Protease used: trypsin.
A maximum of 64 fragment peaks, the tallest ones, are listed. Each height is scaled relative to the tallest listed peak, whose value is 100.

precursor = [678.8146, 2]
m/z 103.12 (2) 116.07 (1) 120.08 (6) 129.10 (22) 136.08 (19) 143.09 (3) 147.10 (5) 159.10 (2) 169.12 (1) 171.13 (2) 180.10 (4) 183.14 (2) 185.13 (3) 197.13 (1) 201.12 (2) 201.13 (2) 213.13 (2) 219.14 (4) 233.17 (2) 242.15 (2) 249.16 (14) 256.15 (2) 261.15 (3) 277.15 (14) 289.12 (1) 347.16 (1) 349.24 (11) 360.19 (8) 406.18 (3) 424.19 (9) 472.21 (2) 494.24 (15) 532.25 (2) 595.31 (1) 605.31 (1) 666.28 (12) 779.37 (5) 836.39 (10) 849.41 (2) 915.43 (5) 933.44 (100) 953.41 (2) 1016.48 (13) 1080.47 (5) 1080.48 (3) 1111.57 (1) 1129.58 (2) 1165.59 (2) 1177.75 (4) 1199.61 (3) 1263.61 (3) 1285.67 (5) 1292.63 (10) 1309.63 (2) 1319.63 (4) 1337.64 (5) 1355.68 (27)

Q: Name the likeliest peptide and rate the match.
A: YLM[+15.9949]PGLGDFGDR
Estimated probability: 99%

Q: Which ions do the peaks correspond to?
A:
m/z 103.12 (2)[?] 116.07 (1)[?] 120.08 (6)[?] 129.10 (22)[?] 136.08 (19)[imm Y] 143.09 (3)[?] 147.10 (5)[?] 159.10 (2)[?] 169.12 (1)[?] 171.13 (2)[?] 180.10 (4)[?] 183.14 (2)[?] 185.13 (3)[?] 197.13 (1)[?] 201.12 (2)[?] 201.13 (2)[?] 213.13 (2)[?] 219.14 (4)[?] 233.17 (2)[?] 242.15 (2)[?] 249.16 (14)[a2] 256.15 (2)[?] 261.15 (3)[?] 277.15 (14)[b2] 289.12 (1)[?] 347.16 (1)[?] 349.24 (11)[?] 360.19 (8)[?] 406.18 (3)[b3-H2O] 424.19 (9)[b3] 472.21 (2)[?] 494.24 (15)[y4] 532.25 (2)[?] 595.31 (1)[?] 605.31 (1)[?] 666.28 (12)[y6] 779.37 (5)[y7] 836.39 (10)[y8] 849.41 (2)[?] 915.43 (5)[y9-H2O] 933.44 (100)[y9] 953.41 (2)[?] 1016.48 (13)[y10-CH4SO] 1080.47 (5)[?] 1080.48 (3)[y10] 1111.57 (1)[?] 1129.58 (2)[?] 1165.59 (2)[?] 1177.75 (4)[?] 1199.61 (3)[?] 1263.61 (3)[?] 1285.67 (5)[?] 1292.63 (10)[?] 1309.63 (2)[?] 1319.63 (4)[?] 1337.64 (5)[?] 1355.68 (27)[?]

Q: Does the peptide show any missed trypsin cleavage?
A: Missed cleavages: none.

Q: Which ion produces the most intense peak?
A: m/z 933.44 is identified as y9, representing the last 9 residues (PGLGDFGDR), charge 1+.

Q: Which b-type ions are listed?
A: b2 and b3.

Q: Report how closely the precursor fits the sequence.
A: Compared with the calculated m/z (678.8163), the error amounts to -2.5 ppm.